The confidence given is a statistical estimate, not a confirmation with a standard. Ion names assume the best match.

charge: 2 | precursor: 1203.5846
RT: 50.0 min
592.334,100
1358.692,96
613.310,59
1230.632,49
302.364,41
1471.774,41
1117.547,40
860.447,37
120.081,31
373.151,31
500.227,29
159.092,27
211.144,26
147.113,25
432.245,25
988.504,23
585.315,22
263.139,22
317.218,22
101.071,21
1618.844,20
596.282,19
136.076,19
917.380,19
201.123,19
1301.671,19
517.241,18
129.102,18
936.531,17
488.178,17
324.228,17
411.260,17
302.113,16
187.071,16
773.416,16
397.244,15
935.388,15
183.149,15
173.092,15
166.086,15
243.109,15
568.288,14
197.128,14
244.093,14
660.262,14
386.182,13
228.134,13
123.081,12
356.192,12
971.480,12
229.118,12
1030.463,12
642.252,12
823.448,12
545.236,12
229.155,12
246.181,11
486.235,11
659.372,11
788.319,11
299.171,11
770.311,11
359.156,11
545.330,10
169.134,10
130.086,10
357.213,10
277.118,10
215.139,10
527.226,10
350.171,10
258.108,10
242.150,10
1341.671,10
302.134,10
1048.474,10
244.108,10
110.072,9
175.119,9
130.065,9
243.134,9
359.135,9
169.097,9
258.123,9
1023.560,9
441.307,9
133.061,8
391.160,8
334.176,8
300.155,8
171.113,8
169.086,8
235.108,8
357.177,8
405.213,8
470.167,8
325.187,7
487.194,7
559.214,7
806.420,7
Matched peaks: y1 +K = 147.11, y2 +V = 246.18, y3 +A = 317.22, y4 +D = 432.25, y5 +L = 545.33, y6 +N = 659.37, y7 +N = 773.42, y8 +S = 860.45, y9 +Q = 988.50, y10 +E = 1117.55, y11 +L = 1230.63, y12 +A = 1301.67, y13 +G = 1358.69, y14 +L = 1471.77, y15 +F = 1618.84, b2 +TA = 173.09, b3 +E = 302.13, b4 +G = 359.16, b5 +W = 545.24, b6 +D = 660.26, b7 +Q = 788.32, b8 +F = 935.39, b9 +L = 1048.47, y1-H2O = 129.10, y1-NH3 = 130.09, y2-NH3 = 229.16, y9-NH3 = 971.48, y13-NH3 = 1341.67, b5-H2O = 527.23, b6-H2O = 642.25, b7-H2O = 770.31, b8-H2O = 917.38, b9-H2O = 1030.46, a5 = 517.24, internal-LG = 171.11, internal-EG = 187.07, internal-LD-CO = 201.12, internal-LE-CO = 215.14, internal-NL = 228.13, internal-LD = 229.12, internal-LGA = 242.15, internal-LE = 243.13, internal-DQ = 244.09, internal-GW = 244.11, internal-EQ = 258.11, internal-LDA = 300.16, internal-WD = 302.11, internal-GWD = 359.14, internal-EGW = 373.15, internal-DQF = 391.16, internal-GWDQ = 487.19, internal-EGWD = 488.18, Q immonium = 101.07, F immonium = 120.08, W immonium = 159.09
Suggested sequence: TAEGWDQFLGALEQSNNLDAVK
Estimated confidence: 0.99
Chemical formula: C105H160N28O37 | Monoisotopic mass: 2405.1499 Da | Precursor neutral mass: 2405.155 Da | Peptide ends: one end was not made by the enzyme

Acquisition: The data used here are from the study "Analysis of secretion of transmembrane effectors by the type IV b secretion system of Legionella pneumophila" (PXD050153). The sample material stems from Legionella pneumophila. Protease: trypsin. For these measurements the instrument was Q Exactive and fragmentation was done by HCD.